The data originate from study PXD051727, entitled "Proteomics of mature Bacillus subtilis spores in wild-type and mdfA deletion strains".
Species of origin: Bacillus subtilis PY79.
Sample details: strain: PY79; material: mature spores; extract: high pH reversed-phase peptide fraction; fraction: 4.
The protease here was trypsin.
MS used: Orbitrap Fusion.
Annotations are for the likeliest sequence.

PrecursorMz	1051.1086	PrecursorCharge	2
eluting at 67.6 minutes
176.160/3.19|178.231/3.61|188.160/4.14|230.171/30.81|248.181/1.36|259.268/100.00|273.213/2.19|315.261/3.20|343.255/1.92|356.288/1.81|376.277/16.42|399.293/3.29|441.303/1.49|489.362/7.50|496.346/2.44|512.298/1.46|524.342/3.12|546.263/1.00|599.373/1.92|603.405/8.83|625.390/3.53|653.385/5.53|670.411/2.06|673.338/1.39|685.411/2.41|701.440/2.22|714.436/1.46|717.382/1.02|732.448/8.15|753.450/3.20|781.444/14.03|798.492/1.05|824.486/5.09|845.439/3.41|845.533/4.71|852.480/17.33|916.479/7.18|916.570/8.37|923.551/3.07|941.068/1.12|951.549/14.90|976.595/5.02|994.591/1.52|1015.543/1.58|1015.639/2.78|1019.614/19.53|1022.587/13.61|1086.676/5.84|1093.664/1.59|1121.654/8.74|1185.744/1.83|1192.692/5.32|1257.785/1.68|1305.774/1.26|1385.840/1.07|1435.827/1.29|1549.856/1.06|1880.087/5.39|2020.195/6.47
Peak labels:
376.277,y1
489.362,y2
603.405,y3
732.448,y4
845.533,y5
916.570,y6
1015.639,y7
1086.676,y8
1185.744,y9
717.382,b4
845.439,b5
916.479,b6
1015.543,b7
714.436,y4-H2O
230.171,whole tag
Leading candidate: (+229.16)-K(+42.01)GMEQAVAVAIENLK(+229.16)
Confidence: 0.85
Mods: a TMT 6/10/11-plex tag on the N-terminus, acetylation on K1 and a TMT 6/10/11-plex tag on K15 | Calculated monoisotopic mass: 2100.2019 Da | Mass error: +0.4 ppm | Intensity explained: 28% | Bond coverage: 11 of 14 | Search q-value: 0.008